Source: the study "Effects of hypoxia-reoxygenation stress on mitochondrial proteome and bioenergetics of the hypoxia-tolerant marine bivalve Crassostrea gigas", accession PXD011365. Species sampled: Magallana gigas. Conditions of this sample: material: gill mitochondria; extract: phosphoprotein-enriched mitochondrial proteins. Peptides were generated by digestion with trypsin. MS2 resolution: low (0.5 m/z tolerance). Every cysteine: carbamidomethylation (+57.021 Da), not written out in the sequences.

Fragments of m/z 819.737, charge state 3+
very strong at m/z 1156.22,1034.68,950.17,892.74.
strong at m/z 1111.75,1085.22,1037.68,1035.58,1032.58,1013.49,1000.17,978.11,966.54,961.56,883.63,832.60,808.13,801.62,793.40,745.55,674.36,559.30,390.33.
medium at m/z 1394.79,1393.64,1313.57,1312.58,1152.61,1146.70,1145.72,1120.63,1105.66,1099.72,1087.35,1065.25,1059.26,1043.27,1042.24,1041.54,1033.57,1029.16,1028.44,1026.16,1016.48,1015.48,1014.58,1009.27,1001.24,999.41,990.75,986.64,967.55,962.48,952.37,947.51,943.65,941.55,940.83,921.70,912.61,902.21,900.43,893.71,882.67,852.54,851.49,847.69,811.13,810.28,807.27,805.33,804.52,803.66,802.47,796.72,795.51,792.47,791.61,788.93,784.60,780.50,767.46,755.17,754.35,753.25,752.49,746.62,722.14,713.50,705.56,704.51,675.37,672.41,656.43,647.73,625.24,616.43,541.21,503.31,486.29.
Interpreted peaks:
390.33 → y4
503.31 → y5 +L
616.43 → y6 +L
745.55 → y7 +E
832.60 → y8 +S
961.56 → y9 +E
1032.58 → y10 +A
1145.72 → y11 +I
722.14 → y14(2+) +PTV
892.74 → y17(2+) +PED
950.17 → y18(2+) +D
559.30 → b5
674.36 → b6 +D
900.43 → b8 +PE
1015.48 → b9 +D
1312.58 → b12 +PTV
921.70 → b17(2+)
978.11 → b18(2+) +L
1034.68 → b19(2+) +L
1085.22 → b20(2+) +T
1120.63 → b21(2+) +A
1156.22 → b22(2+) +A
486.29 → y5-NH3
541.21 → b5-H2O
704.51 → b13-H2O(2+)
912.61 → b17-H2O(2+)
1111.75 → b21-H2O(2+)
675.37 → b6+i
746.62 → y7+i
962.48 → y9+i
1016.48 → b9+i
1033.57 → y10+i
1146.70 → y11+i
1313.57 → b12+i
Hits:
1. GTDWVDPEDPTVIAESELLTAAK (confidence 0.99)
PTMs: none; Calculated monoisotopic mass: 2456.1959 Da; Share of listed intensity explained: 53%; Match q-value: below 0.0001; Observed mass: 2456.189 Da; Order not fixed by the main ion series: G1-V5, P7-E8, P10-V12